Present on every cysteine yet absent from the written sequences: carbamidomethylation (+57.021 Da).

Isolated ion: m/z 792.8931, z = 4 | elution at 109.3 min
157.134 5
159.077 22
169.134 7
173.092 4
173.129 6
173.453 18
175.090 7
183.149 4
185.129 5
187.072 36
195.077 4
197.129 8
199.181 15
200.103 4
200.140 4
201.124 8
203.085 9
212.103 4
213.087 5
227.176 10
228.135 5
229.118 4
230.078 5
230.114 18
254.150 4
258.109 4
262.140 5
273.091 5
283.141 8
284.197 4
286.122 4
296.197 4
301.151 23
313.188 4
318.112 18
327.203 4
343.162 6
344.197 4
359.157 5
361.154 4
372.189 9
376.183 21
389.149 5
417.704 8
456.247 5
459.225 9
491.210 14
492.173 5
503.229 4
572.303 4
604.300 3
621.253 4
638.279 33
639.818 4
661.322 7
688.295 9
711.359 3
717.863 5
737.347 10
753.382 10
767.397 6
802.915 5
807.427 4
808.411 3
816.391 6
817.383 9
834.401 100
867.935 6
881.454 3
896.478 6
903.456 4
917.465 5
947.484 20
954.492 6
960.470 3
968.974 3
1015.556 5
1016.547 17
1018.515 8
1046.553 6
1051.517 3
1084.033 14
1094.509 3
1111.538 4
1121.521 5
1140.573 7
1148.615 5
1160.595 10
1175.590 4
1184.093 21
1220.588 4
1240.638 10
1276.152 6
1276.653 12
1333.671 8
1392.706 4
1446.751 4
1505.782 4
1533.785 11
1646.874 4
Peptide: GEMATQALSIMEDRPHQINVLPVFDNDK (99%)
Calculated mass: 3167.5380 Da
Intensity explained: 69%
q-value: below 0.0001
Protein's organism: Fusobacterium nucleatum
Order not shown by the fragments: G1-E2, T5-Q6, E12-D13, R14-I18, D27-K28
Assignments: y2 +DK = 262.140; y3 +N = 376.183; y4 +D = 491.210; y5 +F = 638.279; y6 +V = 737.347; y7 +P = 834.401; y7++ = 417.704; y8 +L = 947.484; y9 +V = 1046.553; y10 +N = 1160.595; y15++ = 896.478; y17++ +ED = 1018.515; y18++ +M = 1084.033; y19++ +I = 1140.573; y20++ +S = 1184.093; y21++ +L = 1240.638; y22++ +A = 1276.152; b2 +GE = 187.072; b3 +M = 318.112; b4 +A = 389.149; b20++ = 1111.538; y3-NH3 = 359.157; y5-NH3 = 621.253; y7-H2O = 816.391; y20-NH3++ = 1175.590; a2 = 159.077; a4 = 361.154; internal AL-CO = 157.134; internal PV-CO = 169.134; internal AT = 173.092; internal LS-CO = 173.129; internal MA-CO = 175.090; internal AL = 185.129; internal PV = 197.129; internal QA = 200.103; internal IN-CO = 200.140; internal LS = 201.124; internal MA = 203.085; internal TQ-H2O = 212.103; internal IN = 228.135; internal DN = 230.078; internal TQ = 230.114; internal ATQ-H2O = 283.141; internal ATQ = 301.151; internal QAL = 313.188; internal INV = 327.203; internal PVF = 344.197; internal ATQA = 372.189; internal PVFD = 459.225; internal FDND = 492.173; internal PVFDND = 688.295; y22++ isotope = 1276.653

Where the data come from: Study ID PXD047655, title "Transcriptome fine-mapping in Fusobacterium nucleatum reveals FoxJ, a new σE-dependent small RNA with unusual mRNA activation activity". Sample source (organism): Fusobacterium nucleatum subsp. nucleatum ATCC 23726. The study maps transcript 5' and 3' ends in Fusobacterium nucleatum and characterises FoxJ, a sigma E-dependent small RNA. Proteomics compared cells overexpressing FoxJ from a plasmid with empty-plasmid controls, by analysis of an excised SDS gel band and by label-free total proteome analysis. Conditions of this sample: strain: ATCC 23726; material: cells; genome: NZ_CP028109.1. enzyme=trypsin. Note that the data were acquired on Orbitrap Fusion with HCD fragmentation.